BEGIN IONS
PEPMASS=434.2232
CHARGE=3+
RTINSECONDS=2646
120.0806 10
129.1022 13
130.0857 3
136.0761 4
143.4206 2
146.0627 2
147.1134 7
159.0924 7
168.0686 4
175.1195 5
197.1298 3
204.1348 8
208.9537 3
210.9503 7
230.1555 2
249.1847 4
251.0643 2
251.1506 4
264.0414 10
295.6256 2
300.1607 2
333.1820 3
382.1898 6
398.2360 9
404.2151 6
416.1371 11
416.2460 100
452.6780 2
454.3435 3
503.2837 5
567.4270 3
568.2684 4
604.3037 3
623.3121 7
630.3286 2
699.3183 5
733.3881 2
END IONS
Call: MLHWMVVAEGK (confident)
Error: +0.8 ppm; Share of listed intensity explained: 25%; Organism: Homo sapiens; Order taken from the database: M1-H3
Fragment ions:
147.1134  y1
204.1348  y2
333.1820  y3
404.2151  y4
503.2837  y5
733.3881  y7
382.1898  b3
568.2684  b4
699.3183  b5
129.1022  y1-H2O
130.0857  y1-NH3
159.0924  imm W

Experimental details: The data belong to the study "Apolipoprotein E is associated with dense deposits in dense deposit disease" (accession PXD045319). The sample material stems from Homo sapiens. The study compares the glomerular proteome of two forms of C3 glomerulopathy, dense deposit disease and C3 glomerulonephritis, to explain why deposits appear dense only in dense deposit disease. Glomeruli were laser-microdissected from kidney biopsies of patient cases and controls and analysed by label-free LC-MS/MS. The sample: material: laser-microdissected glomeruli (FFPE kidney biopsy). Peptides were produced with trypsin as the protease.